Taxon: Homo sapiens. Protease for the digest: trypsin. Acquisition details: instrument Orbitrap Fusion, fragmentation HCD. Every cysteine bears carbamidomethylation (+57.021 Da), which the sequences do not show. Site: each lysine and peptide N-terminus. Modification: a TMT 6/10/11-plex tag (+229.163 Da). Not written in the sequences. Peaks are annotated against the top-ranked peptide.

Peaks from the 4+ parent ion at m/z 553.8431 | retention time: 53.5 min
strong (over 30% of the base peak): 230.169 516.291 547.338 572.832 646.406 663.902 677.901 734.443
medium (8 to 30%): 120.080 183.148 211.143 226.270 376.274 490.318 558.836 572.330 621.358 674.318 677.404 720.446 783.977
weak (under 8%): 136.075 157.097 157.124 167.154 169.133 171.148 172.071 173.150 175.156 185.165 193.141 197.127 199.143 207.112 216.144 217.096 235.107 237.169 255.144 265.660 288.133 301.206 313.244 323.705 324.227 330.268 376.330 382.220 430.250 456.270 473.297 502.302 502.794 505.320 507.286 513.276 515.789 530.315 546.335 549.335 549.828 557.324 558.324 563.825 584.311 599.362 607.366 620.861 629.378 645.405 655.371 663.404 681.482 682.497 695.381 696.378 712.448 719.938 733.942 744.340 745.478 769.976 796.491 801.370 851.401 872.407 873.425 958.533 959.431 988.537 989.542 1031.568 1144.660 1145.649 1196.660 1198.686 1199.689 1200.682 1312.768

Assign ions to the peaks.
  376.27 y1
  490.32 y2
  547.34 y3
  646.41 y4
  323.71 y4++
  745.48 y5
  301.21 b1
  430.25 b2
  674.32 b4
  1031.57 b5
  516.29 b5++
  1144.66 b6
  572.83 b6++
  621.36 b7++
  677.90 b8++
  734.44 b9++
  783.98 b10++
  530.32 y3-NH3
  265.66 y3-NH3++
  629.38 y4-NH3
  507.29 b5-H2O++
  563.83 b6-H2O++
  549.34 parent-H2O++++
  157.10 internal-VG
  171.15 internal-VV-CO
  172.07 internal-GN
  183.15 internal-IP-CO
  199.14 internal-VV
  211.14 internal-IP
  324.23 internal-IPL
  681.48 internal-KIPL
  230.17 tag ion

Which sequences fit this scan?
{"AEEDKIPLLVVGNK": 0.99}

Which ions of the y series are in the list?
y1, y2, y3, y4 and y5.